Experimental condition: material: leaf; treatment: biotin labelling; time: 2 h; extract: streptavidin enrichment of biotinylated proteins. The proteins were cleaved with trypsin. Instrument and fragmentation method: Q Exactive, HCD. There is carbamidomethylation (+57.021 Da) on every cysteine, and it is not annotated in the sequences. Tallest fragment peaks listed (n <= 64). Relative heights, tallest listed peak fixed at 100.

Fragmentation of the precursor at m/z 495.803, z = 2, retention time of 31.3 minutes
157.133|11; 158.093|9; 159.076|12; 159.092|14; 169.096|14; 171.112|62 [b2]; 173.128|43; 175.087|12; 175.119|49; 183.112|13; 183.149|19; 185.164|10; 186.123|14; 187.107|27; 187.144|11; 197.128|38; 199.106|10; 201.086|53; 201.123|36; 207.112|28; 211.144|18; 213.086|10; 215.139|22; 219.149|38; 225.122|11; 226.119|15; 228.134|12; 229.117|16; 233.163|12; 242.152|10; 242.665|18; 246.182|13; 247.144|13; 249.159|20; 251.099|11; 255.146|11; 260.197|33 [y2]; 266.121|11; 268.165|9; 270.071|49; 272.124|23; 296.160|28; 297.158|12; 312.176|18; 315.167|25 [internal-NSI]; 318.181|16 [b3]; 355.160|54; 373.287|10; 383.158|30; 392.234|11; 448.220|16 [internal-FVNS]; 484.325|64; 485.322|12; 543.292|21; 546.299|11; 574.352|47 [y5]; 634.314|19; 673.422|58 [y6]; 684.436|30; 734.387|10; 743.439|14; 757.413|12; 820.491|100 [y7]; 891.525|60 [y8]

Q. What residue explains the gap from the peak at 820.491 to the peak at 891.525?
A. For a gap of 71.034, the match is alanine (A), with residue mass 71.037.

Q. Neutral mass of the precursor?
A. 989.591 Da, which is the difference m/z − 1.00728 multiplied by 2.

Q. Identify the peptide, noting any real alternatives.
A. VAFVNSILK
ID confidence: 99%

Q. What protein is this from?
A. Proteasome activator subunit 4 isoform X1 (LOC104214177, A0A1U7VIF7, Nicotiana sylvestris), residues 370 to 378; number of other genes with the same peptide: 2.

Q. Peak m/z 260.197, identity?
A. Identity of m/z 260.197: y2 - the last 2 residues (LK), charge 1+.